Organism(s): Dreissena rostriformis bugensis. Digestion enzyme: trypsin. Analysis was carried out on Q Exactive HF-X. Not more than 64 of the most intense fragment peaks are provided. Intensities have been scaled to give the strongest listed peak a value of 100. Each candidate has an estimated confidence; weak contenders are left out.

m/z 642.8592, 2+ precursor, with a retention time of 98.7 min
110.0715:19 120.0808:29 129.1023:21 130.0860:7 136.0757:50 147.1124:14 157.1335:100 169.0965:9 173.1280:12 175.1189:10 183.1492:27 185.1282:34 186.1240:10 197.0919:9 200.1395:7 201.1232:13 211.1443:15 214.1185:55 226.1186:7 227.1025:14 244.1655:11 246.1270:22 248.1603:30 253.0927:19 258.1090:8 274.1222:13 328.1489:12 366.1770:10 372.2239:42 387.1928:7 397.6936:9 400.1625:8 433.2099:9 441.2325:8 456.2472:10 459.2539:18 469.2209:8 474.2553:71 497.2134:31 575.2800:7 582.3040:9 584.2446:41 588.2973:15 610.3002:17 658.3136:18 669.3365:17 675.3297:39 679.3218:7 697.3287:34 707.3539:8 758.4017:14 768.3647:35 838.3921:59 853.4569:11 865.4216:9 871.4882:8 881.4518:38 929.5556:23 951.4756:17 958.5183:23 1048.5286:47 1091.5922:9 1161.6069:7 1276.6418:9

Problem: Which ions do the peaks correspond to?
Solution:
- y1-H2O, 129.1023
- y1-NH3, 130.0860
- y1, 147.1124
- a2, 186.1240
- b2-NH3, 197.0919
- b2, 214.1185
- y4, 372.2239
- y5, 459.2539
- y8, 758.4017
- y9, 871.4882
- y10, 958.5183

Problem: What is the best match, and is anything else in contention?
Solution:
1. VNISLDALSPAGK	0.99

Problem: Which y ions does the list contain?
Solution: y1, y4, y5, y8, y9 and y10.

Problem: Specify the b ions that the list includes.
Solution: b2.

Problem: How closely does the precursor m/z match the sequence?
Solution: The theoretical m/z is 642.8615, which gives an error of -3.6 ppm.

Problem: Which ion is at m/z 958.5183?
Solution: Identity of m/z 958.5183: y10 - the last 10 residues (SLDALSPAGK), charge 1+.